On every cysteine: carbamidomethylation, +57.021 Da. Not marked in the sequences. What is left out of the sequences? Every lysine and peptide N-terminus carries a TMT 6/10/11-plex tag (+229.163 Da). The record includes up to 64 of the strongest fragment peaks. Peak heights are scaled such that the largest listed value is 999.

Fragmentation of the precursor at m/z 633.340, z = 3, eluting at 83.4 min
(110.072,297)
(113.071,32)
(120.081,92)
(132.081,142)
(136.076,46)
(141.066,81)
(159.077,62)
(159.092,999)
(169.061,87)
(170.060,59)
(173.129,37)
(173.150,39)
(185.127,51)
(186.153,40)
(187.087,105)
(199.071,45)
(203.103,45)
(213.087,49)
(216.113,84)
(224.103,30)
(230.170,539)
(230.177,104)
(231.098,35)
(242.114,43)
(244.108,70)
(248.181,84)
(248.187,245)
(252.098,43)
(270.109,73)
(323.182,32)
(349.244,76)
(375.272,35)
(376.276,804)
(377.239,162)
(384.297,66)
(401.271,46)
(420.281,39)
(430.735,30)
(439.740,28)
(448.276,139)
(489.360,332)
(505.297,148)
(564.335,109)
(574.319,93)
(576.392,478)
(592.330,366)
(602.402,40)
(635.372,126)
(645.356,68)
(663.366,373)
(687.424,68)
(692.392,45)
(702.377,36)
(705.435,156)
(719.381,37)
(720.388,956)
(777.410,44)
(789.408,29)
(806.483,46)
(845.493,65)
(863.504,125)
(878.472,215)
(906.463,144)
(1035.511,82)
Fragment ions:
376.28 y1 +K
489.36 y2 +L
576.39 y3 +S
705.44 y4 +E
806.48 y5 +T
863.50 y6 +G
377.24 b1 +F
448.28 b2 +A
505.30 b3 +G
592.33 b4 +S
663.37 b5 +A
720.39 b6 +G
906.46 b7 +W
1035.51 b8 +E
687.42 y4-18
845.49 y6-18
574.32 b4-18
645.36 b5-18
702.38 b6-18
349.24 a1
420.28 a2
564.34 a4
635.37 a5
692.39 a6
878.47 a7
141.07 internal SA-18
159.08 internal SA
203.10 internal TE-28
213.09 internal TE-18
216.11 internal GW-28
231.10 internal TE
244.11 internal GW
120.08 F immonium
159.09 W immonium
230.17 whole tag
Suggested sequence: FAGSAGWEGTESLK
Assignment confidence: 0.99
Calculated monoisotopic mass: 1896.9987 Da; Protein match: Protein Red (IK, Q13123); Species: Homo sapiens; Order not shown by the fragments: none

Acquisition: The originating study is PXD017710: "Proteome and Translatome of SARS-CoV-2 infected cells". Origin (species): Homo sapiens. Experimental condition: run type: fraction series; material: cells; fraction: 5. Digestion protease: trypsin. Tandem mass spectra were obtained on Q Exactive HF by means of HCD fragmentation.